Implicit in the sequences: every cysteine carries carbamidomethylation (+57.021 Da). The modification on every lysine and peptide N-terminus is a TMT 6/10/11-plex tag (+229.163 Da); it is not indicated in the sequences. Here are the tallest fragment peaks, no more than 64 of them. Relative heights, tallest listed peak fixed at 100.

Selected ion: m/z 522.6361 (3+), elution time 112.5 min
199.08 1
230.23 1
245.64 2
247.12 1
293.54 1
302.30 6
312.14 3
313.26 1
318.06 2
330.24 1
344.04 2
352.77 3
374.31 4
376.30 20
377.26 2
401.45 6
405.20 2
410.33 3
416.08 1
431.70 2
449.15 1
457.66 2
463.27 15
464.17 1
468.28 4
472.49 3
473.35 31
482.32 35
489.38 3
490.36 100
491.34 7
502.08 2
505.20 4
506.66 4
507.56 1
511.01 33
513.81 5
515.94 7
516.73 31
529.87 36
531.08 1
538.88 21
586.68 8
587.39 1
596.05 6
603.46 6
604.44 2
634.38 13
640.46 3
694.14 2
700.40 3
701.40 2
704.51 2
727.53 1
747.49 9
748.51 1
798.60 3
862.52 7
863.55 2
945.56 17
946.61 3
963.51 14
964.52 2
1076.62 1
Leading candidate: QFELDTLNK
Match probability: 98%
PTMs: only the fixed ones; Elemental formula: C65[13C]8H118N14[15N]2O21; Theoretical neutral mass: 1564.8867 Da; Error: -0.1 ppm; Cleavages seen: 7 of 8; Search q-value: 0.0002
Annotation:
302.30	y3(2+)
352.77	y4(2+)
374.31	b4(2+)
376.30	y1
377.26	y1 13C
410.33	y5(2+)
431.70	b5(2+)
473.35	b6-H2O(2+) or y2-NH3
482.32	b6(2+)
490.36	y2
491.34	y2 13C
505.20	b2
516.73	p-H2O(3+)
529.87	b7-H2O(2+)
538.88	b7(2+)
603.46	y3
604.44	y3 13C
634.38	b3
704.51	y4
747.49	b4
748.51	b4 13C
862.52	b5
863.55	b5 13C
945.56	b6-H2O
946.61	b6-H2O 13C
963.51	b6
964.52	b6 13C
1076.62	b7

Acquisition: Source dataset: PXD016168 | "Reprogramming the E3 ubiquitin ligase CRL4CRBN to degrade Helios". Sample from Homo sapiens. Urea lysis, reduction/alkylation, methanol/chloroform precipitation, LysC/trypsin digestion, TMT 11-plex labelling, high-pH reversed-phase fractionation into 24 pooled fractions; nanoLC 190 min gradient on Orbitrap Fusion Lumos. Conditions of this sample: run type: fraction series; strain: Jurkat; material: cells; health: T-cell acute lymphoblastic leukemia cell line; time: 4 hours; tmt channels: vehicle (DMSO) x3, ALV1 1 µM, ALV2 1 µM; fraction: 22. The proteins were cleaved with trypsin. MS/MS on Orbitrap Fusion Lumos, fragmentation by CID. Expect fragment mass errors of up to 0.5 m/z.